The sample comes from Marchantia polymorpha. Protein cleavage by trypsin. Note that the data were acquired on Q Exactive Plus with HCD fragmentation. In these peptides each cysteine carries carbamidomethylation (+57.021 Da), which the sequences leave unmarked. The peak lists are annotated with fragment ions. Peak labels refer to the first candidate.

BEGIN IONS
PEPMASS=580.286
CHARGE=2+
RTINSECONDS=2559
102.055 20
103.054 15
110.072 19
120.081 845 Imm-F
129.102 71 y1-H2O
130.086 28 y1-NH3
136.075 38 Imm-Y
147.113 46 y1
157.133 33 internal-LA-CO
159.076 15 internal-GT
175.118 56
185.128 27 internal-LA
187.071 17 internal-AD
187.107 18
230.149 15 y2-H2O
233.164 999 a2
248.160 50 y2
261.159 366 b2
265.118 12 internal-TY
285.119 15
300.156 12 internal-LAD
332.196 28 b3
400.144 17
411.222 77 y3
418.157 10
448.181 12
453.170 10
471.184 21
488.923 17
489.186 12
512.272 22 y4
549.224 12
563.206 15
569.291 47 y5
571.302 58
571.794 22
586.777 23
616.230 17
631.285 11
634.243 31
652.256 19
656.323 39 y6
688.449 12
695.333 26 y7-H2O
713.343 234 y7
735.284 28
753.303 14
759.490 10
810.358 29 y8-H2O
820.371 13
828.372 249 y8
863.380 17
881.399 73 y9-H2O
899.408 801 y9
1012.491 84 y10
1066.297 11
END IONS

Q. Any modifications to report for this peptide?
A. No, nothing to report.

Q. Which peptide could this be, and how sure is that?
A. FLADGSGTYTK - confident

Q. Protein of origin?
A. Glutaredoxin-dependent peroxiredoxin (AXG93_221s1030, A0A176VNN0), residues 126 to 136 (not unique: other genes encoding it, 1).

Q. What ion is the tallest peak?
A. m/z 233.164 is a2: the first 2 residues (FL), charge 1+, minus CO.